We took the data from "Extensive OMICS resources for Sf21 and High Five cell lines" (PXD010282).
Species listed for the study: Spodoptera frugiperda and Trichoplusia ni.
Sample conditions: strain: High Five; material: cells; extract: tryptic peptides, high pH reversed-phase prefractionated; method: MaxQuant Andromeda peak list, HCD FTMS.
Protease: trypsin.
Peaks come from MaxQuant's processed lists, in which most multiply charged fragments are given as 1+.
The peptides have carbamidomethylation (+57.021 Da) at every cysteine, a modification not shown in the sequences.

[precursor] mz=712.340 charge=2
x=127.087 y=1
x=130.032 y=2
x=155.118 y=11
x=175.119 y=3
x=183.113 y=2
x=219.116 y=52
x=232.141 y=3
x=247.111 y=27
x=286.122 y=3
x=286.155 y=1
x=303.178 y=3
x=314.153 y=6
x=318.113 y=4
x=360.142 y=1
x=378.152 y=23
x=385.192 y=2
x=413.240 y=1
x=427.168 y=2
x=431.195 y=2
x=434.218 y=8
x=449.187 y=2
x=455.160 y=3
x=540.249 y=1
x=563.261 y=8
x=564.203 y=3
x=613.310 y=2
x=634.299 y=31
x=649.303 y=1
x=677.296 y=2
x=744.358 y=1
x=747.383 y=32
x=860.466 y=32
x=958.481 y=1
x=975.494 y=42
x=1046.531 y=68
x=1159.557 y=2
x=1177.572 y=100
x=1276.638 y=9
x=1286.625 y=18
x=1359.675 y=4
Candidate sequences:
#1 M(ox)VMADLLAEMAGR [0.99]
Mods: oxidation on M1
Elemental formula: C58H102N16O19S3
Theoretical neutral mass: 1422.6669 Da
Intensity explained: 90%
Neutral mass: 1422.665 Da
Interpreted peaks: y1 175.119, b2-CH4SO 183.113, a2 219.116, y2 232.141, b2 247.111, y3-NH3 286.155, y3 303.178, b3-CH4SO 314.153, int(MAD) 318.113, b3-H2O 360.142, b3 378.152, b4-CH4SO 385.192, int(ADLL) 413.240, int(MADL) 431.195, y4 434.218, b4 449.187, y5 563.261, y6 634.299, a6 649.303, b6 677.296, y7 747.383, y8 860.466, y9 975.494, y10 1046.531, y11-H2O 1159.557, y11 1177.572, y12 1276.638